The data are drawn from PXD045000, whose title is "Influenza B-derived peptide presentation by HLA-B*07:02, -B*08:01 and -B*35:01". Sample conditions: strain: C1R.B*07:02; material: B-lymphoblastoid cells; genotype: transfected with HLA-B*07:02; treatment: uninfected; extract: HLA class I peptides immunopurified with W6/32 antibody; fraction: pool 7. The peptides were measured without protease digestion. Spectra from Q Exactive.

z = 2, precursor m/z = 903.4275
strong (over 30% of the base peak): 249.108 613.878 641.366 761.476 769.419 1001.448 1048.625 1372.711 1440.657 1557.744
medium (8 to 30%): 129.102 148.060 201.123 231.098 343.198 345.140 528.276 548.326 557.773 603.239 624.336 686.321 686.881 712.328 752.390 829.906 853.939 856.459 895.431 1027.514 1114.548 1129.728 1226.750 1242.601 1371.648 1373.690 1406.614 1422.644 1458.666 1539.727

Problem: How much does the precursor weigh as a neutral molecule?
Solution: M = (m/z − 1.00728) × 2 = 1804.840 Da.

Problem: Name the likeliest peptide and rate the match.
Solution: KVDNALQSGNSQESVTE (firm)

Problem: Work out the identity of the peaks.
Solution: 148.060 -> y1 | 201.123 -> VT internal | 231.098 -> y2-H2O | 249.108 -> y2 | 343.198 -> b3 | 345.140 -> SQE internal | 528.276 -> b5 | 557.773 -> b11²⁺ | 624.336 -> b6-NH3 | 641.366 -> b6 | 686.321 -> b13²⁺ | 752.390 -> b7-NH3 | 769.419 -> b7 | 829.906 -> b16²⁺ | 856.459 -> b8 | 1027.514 -> b10 | 1114.548 -> b11 | 1242.601 -> b12 | 1371.648 -> b13 | 1440.657 -> b14-H2O | 1458.666 -> b14 | 1539.727 -> b15-H2O | 1557.744 -> b15

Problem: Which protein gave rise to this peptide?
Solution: Immunoglobulin kappa constant (IGKC, P01834), residues 42 to 58; it is shared, with other genes numbering 1.